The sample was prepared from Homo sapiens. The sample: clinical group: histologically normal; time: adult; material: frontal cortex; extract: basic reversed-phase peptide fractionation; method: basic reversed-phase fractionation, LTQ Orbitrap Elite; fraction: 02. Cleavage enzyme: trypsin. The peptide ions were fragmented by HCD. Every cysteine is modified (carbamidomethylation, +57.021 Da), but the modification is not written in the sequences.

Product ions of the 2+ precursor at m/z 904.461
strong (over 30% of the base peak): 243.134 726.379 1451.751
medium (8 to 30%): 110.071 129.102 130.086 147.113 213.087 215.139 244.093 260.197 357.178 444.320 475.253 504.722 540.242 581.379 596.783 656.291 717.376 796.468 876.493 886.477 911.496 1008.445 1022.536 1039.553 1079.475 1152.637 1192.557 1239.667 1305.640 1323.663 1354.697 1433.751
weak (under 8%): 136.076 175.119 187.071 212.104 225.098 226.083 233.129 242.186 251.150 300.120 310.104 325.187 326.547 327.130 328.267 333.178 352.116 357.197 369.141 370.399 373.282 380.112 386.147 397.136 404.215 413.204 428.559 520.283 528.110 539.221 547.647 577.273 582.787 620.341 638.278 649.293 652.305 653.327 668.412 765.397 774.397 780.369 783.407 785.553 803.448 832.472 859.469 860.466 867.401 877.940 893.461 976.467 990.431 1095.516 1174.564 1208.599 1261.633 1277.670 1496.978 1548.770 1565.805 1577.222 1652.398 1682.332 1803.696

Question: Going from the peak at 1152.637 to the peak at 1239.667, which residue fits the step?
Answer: Subtraction gives 87.030, which matches the residue mass of serine (S) (87.032).

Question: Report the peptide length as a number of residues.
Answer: Its length is 16 residues.

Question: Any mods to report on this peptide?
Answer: Yes. What should be reported: deamidation on N5.

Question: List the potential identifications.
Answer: IENPN(deam)SLQDQSHALLK (high, 99%)

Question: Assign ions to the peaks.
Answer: 147.113 = y1 | 260.197 = y2 | 373.282 = y3 | 444.320 = y4 | 581.379 = y5 | 668.412 = y6 | 796.468 = y7 | 911.496 = y8 | 1039.553 = y9 | 520.283 = y9^2 | 1152.637 = y10 | 1239.667 = y11 | 620.341 = y11^2 | 1354.697 = y12 | 1451.751 = y13 | 726.379 = y13^2 | 1565.805 = y14 | 783.407 = y14^2 | 243.134 = b2 | 357.178 = b3 | 656.291 = b6 | 129.102 = y1-18 | 130.086 = y1-17 | 242.186 = y2-18 | 1022.536 = y9-17 | 1433.751 = y13-18 | 717.376 = y13-18^2 | 1548.770 = y14-17 | 774.397 = y14-18^2 | 638.278 = b6-18 | 215.139 = a2 | 212.104 = NP internal | 213.087 = PN(deam) internal | 225.098 = SH internal | 226.083 = EN-18 internal | 244.093 = EN internal | 300.120 = PN(deam)S internal | 327.130 = NPN(deam) internal | 413.204 = PN(deam)SL internal | 110.071 = immonium H

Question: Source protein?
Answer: Ankyrin-2 (ANK2, Q01484), residues 3603 to 3618.